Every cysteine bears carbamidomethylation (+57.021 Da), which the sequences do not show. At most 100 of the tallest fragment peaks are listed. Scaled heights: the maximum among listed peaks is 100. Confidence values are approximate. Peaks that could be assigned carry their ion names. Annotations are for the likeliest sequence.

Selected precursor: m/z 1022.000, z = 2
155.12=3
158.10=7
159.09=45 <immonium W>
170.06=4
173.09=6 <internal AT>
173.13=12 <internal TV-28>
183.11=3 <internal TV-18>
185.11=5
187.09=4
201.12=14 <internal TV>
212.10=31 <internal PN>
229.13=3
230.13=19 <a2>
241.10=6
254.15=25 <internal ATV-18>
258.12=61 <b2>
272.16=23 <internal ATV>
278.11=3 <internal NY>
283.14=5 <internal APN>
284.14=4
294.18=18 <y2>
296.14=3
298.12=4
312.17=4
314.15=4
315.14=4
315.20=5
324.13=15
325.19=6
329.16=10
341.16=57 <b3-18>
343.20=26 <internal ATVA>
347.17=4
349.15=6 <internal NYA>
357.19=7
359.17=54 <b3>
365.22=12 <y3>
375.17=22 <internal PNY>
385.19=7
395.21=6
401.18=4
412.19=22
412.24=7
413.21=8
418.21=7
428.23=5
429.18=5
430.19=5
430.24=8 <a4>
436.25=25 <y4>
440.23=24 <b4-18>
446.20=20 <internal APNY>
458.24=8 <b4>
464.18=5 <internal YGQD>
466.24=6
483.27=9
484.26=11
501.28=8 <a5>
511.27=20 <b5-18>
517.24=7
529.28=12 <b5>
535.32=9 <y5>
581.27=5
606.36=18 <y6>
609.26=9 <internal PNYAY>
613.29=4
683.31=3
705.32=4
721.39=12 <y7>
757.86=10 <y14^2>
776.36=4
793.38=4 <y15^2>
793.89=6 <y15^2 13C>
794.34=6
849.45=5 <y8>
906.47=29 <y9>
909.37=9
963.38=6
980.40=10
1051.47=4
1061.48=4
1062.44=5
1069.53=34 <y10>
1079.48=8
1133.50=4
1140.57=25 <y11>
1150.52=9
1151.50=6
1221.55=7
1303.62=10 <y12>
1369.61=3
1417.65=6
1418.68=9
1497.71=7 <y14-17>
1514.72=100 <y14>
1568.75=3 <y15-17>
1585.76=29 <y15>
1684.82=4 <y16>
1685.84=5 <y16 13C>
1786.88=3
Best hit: WATVAPNYAYGQDAVAAFK - confident, 99%
Molecular formula: C96H135N23O27
Share of listed intensity explained: 73%
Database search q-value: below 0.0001
Protein: Branched-chain amino acid ABC transporter, periplasmic substrate-binding protein (SPO0825, Q5LV77)
Protein positions: 201-219
Taxon: Ruegeria pomeroyi

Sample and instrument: Species in the dataset: Alteromonas macleodii and Ruegeria pomeroyi DSS-3. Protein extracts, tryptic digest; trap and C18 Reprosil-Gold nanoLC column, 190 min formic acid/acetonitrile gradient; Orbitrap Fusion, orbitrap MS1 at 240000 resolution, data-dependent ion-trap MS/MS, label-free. Conditions of this sample: strain: DSS-3; material: cells; medium: acetate. Protein cleavage by trypsin. The data come from Orbitrap Fusion.